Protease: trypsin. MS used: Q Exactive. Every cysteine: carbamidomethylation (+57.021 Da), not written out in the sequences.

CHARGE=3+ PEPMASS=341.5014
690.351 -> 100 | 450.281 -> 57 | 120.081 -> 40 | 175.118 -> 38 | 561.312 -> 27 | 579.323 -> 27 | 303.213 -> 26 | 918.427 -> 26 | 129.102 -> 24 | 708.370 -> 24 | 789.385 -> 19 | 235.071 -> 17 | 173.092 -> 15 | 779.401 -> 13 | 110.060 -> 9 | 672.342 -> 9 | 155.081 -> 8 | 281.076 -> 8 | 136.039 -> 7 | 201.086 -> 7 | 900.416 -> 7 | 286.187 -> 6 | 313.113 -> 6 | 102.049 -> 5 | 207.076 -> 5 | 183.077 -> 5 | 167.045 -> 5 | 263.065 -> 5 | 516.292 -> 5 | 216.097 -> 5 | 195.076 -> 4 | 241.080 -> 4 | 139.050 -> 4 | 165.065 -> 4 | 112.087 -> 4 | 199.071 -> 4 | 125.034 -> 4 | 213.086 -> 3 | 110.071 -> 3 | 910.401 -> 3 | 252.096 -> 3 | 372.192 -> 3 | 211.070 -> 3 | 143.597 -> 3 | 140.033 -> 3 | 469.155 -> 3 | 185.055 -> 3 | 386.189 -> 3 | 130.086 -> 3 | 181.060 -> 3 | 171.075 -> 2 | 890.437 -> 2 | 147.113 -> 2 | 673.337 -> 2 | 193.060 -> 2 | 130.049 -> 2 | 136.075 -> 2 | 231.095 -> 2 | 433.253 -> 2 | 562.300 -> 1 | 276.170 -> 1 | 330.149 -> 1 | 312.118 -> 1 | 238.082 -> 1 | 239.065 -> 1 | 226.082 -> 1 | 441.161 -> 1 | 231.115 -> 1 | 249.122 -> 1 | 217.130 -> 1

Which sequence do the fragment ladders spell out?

For the precursor at m/z 341.5014 in charge state 3+, the neutral mass is 1021.482 Da.

y series, read from the C-terminus, starting from water plus a proton (19.018):
y1 175.118: +156.100 = R
y2 303.213: +128.095 = K
y3 450.281: +147.068 = F
y4 579.323: +129.042 = E
y5 708.370: +129.047 = E
y6 779.401: +71.031 = A
The gap from the last y ion to the whole peptide (MH+) is 243.09, which corresponds to a gap (could be D + Q, or E + N, or G + W, in either order)

These steps get as far as [243.09]AEEFKR, leaving the gaps open.

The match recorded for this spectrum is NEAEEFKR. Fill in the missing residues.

Gap 243.09 -> NE (243.086)
Its calculated mass is 1021.483 Da, and the precursor gives 1021.482.

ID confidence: near certain, 99%
Peaks accounted for: immonium R-NH3 = 112.087, immonium F = 120.081, y2-NH3++ = 143.597, internal-EA-CO = 173.092, y1 = 175.118, internal-EA-H2O = 183.077, internal-EA = 201.086, a2 = 216.097, y3-NH3++ = 217.130, b2-H2O = 226.082, internal-FK = 276.170, y2-NH3 = 286.187, y2 = 303.213, y3-NH3 = 433.253, y3 = 450.281, y4-H2O = 561.312, y4-NH3 = 562.300, y4 = 579.323, y5-H2O = 690.351, y5 = 708.370, y6 = 779.401, y7-H2O = 890.437